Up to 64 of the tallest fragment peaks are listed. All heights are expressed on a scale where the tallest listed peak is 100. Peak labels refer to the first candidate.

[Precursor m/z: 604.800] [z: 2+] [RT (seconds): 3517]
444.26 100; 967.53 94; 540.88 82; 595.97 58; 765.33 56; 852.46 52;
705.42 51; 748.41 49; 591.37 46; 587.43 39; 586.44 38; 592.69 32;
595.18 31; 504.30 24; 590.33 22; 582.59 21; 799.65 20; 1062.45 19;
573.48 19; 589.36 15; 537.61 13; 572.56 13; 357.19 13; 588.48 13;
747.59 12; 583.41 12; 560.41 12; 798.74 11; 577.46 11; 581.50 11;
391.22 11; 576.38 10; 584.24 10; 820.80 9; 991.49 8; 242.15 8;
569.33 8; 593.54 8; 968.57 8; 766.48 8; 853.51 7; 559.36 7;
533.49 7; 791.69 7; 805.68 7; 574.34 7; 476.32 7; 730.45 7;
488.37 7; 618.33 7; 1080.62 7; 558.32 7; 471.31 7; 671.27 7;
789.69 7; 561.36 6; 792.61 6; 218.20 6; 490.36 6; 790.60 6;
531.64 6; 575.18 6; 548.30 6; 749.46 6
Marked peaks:
218.20: y2
242.15: b3
357.19: b4
444.26: y4
476.32: a5
504.30: b5
540.88: y9++
576.38: y10++
590.33: a6
591.37: y5
595.97: precursor-H2O++
618.33: b6
705.42: y6
765.33: b7
766.48: b7 13C
852.46: y7
853.51: y7 13C
967.53: y8
968.57: y8 13C
991.49: b9
1062.45: b10
1080.62: y9
Putative peptide: GAIDFNFPEAK, 0.99
Chemical formula: C56H81N13O17 | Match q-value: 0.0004 | Protein match: Ribonuclease R (rnr, Q185A2) | Location: 413-423 | Precursor neutral mass: 1207.585 Da | Order not shown by the fragments: P8-E9

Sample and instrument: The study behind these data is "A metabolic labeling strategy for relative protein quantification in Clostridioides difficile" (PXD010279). Species of origin: Clostridioides difficile 630. The sample: strain: 630Δerm; material: cells; extract: cytosolic protein fraction; medium: brain heart infusion (BHI) complex medium; time: early stationary phase; internal standard: 15N-labelled cells grown on 15N-CDCM. The digesting enzyme was trypsin. The peptide ions were fragmented by CID; the mass spectrometer was LTQ Orbitrap Velos. Expect fragment mass errors of up to 0.5 m/z.